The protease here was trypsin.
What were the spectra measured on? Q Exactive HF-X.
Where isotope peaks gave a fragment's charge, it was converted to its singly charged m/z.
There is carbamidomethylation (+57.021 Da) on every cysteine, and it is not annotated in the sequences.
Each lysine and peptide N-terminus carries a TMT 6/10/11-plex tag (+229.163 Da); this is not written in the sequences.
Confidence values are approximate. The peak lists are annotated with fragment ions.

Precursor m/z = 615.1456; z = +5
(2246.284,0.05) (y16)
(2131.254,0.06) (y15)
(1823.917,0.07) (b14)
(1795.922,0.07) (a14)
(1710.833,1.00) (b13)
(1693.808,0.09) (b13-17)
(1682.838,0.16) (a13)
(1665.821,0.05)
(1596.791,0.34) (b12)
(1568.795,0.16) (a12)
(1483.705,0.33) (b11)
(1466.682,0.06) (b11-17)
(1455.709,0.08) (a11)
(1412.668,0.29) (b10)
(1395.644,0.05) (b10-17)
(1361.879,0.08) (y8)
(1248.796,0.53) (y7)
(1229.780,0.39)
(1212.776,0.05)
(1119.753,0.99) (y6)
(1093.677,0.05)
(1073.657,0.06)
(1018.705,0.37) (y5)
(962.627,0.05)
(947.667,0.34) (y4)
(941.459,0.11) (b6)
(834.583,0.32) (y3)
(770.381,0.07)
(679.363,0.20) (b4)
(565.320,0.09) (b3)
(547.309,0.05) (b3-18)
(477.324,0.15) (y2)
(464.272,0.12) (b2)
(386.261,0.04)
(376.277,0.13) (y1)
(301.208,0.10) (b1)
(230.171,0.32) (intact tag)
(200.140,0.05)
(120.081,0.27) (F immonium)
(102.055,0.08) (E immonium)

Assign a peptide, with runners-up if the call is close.
AYTNFDAERDALNIETAIKTK - almost certain

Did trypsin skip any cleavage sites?
Uncut after R9 and K19; total 2.